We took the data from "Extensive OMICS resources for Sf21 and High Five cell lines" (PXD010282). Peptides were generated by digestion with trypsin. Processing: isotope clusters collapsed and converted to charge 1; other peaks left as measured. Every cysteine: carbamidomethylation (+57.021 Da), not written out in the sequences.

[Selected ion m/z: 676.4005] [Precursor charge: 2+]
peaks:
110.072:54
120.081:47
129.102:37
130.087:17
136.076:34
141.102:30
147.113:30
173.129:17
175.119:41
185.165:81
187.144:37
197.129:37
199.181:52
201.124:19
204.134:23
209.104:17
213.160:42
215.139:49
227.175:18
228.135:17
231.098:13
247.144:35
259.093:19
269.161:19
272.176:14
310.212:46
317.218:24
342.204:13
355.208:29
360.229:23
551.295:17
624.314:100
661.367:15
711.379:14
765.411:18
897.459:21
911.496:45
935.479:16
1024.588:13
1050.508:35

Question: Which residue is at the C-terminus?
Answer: K, that is, lysine.

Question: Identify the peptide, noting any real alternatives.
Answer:
  LTLISIENIHAK, near certain

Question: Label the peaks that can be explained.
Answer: 147.113 [y1+] | 355.208 [y3+] | 711.379 [y6+] | 911.496 [y8+] | 1024.588 [y9+] | 215.139 [b2+] | 129.102 [y1-H2O+] | 130.087 [y1-NH3+] | 201.124 [y2-NH3+] | 197.129 [b2-H2O+] | 310.212 [b3-H2O+] | 187.144 [a2+] | 110.072 [immonium H]

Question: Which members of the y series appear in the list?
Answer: y1, y3, y6, y8 and y9.

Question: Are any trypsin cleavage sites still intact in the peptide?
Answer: It has none.

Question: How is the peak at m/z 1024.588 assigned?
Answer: The peak at m/z 1024.588 is assigned to y9+, which represents the last 9 residues (ISIENIHAK), charge 1+.